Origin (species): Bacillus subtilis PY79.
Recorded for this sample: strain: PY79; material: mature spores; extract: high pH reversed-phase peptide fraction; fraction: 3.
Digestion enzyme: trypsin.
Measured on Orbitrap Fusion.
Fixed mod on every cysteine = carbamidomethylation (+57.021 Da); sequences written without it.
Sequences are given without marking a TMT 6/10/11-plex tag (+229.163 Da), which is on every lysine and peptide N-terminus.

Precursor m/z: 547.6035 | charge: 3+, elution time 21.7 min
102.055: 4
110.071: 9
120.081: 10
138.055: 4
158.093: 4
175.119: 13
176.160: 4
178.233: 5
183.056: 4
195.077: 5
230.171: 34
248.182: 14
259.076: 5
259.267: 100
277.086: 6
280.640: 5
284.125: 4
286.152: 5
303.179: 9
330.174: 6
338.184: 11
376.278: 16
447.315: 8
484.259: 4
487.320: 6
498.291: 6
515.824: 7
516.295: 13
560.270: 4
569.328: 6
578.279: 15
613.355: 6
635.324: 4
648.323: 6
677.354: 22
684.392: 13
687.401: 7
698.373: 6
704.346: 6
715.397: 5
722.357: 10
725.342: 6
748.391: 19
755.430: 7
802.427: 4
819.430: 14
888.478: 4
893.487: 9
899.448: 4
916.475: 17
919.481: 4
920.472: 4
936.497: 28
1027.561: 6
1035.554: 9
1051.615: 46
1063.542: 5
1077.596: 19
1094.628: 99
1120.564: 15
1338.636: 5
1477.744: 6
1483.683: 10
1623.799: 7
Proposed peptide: REAESNFGW[+31.9898]QR
Confidence: good
Also possible: none
Modified residues: dioxidation on W9; Elemental formula: C67[13C]4H106N21[15N]O23; Theoretical neutral mass: 1639.7906 Da; Precursor error: -1.2 ppm; Matched intensity: 24%; Backbone bonds with an ion: 7 of 10; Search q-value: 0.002; Taxon: Bacillus subtilis; Observed mass: 1639.789 Da
Labelled peaks:
- 102.055: imm E
- 120.081: imm F
- 158.093: y1-NH3
- 175.119: y1
- 230.171: cleaved tag
- 286.152: y2-NH3
- 303.179: y2
- 487.320: a2
- 498.291: b2-NH3
- 569.328: b3-NH3
- 687.401: a4
- 698.373: b4-NH3
- 715.397: b4
- 725.342: y5
- 802.427: b5
- 888.478: a6
- 899.448: b6-NH3
- 916.475: b6
- 1035.554: a7
- 1063.542: b7
- 1120.564: b8
- 1338.636: b9